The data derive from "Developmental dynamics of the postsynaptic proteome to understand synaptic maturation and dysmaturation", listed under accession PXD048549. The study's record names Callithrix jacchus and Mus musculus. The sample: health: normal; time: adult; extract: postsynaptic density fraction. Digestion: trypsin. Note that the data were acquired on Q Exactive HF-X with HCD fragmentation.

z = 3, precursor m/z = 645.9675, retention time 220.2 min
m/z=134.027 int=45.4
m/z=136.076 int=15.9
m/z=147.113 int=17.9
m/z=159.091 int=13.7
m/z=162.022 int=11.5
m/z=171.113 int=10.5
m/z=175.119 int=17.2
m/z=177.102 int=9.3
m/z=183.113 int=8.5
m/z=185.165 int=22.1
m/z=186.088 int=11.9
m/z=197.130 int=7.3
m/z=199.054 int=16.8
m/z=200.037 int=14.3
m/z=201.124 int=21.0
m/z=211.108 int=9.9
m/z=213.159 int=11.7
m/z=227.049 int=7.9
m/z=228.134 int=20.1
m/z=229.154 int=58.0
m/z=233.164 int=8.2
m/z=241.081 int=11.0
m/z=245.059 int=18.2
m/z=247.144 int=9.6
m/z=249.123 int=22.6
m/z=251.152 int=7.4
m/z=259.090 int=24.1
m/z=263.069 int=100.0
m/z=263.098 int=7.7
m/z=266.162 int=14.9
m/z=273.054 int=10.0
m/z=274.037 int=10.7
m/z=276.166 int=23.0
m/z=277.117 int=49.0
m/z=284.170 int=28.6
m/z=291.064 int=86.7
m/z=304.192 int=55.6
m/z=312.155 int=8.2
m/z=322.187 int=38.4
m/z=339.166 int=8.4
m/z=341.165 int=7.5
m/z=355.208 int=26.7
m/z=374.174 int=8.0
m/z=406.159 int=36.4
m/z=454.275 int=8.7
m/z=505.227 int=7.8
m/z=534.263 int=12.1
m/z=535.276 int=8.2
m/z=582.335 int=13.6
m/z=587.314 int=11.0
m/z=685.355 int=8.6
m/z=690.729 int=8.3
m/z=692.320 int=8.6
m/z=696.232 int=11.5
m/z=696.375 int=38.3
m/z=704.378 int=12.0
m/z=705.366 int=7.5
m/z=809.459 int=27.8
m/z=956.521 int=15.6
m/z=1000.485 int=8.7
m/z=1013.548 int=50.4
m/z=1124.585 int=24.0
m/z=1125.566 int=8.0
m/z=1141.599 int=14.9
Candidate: C[+58.0055]EFEEVQGFLNQVAHK
How sure: secure, 99%
Theoretical neutral mass: 1934.8833 Da
Intensity explained: 57%
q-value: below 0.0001
Precursor neutral mass: 1934.881 Da
Order not fixed by the main ion series: C1-E2, F3-E4, E5-V6
Annotation: a1 = 134.027; y1 = 147.113; internal VA = 171.113; internal QG = 186.088; internal VQ = 228.134; internal EE-H2O = 241.081; internal EF-CO = 249.123; internal EE = 259.090; a2 = 263.069; y2-H2O = 266.162; b2-H2O = 273.054; internal EF = 277.117; y2 = 284.170; b2 = 291.064; y3 = 355.208; internal EFE = 406.159; y4 = 454.275; internal FEEV = 505.227; y5 = 582.335; y12 2+ = 685.355; y6 = 696.375; y7 = 809.459; y8 = 956.521; y9 = 1013.548; y10-NH3 = 1124.585; y10 = 1141.599